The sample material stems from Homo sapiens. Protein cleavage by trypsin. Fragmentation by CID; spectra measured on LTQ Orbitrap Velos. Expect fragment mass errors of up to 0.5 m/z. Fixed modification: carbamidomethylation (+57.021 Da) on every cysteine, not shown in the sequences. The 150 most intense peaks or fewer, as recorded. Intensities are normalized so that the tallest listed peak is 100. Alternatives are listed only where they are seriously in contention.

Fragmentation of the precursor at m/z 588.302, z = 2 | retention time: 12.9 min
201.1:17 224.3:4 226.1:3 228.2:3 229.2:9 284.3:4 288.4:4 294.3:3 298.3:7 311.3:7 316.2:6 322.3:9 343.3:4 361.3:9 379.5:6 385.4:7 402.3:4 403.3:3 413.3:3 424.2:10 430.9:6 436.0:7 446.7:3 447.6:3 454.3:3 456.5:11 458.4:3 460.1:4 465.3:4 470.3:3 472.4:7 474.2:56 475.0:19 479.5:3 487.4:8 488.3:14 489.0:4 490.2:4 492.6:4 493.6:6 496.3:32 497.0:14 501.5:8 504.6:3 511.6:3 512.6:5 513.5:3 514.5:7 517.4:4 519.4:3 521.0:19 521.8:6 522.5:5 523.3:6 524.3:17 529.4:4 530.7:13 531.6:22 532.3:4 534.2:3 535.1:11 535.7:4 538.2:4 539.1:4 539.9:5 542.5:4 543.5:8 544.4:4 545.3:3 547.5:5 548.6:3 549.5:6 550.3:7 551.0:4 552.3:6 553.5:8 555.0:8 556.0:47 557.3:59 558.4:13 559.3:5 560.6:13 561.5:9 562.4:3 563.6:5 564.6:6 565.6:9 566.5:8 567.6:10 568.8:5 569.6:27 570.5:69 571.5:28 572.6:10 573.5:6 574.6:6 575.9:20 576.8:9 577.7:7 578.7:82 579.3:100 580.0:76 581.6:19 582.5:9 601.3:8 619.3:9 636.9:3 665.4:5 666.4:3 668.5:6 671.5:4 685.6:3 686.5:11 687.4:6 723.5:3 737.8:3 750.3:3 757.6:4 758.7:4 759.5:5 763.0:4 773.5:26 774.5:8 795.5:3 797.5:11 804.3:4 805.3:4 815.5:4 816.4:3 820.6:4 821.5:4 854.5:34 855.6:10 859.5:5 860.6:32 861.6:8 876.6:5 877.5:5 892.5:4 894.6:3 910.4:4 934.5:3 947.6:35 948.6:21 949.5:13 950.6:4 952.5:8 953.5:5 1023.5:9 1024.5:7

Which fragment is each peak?
224.3,y2 +AK(+6)
361.3,y3 +H
557.3,y5 +PV
686.5,y6 +E
773.5,y7 +S
860.6,y8 +S
947.6,y9 +S
474.2,y9(2+)
229.2,b2 +DL
316.2,b3 +S
490.2,b5 +SS
619.3,b6 +E
815.5,b8 +PV
952.5,b9 +H
1023.5,b10 +A
298.3,b3-H2O
601.3,b6-H2O
797.5,b8-H2O
934.5,b9-H2O
201.1,a2
579.3,precursor-H2O(2+)
558.4,y5 M+1
687.4,y6 M+1
774.5,y7 M+1
861.6,y8 M+1
948.6,y9 M+1
953.5,b9 M+1
1024.5,b10 M+1

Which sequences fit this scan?
DLSSSEPVHAK(+6)
Estimated probability: 99%

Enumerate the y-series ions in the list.
y2, y3, y5, y6, y7, y8 and y9.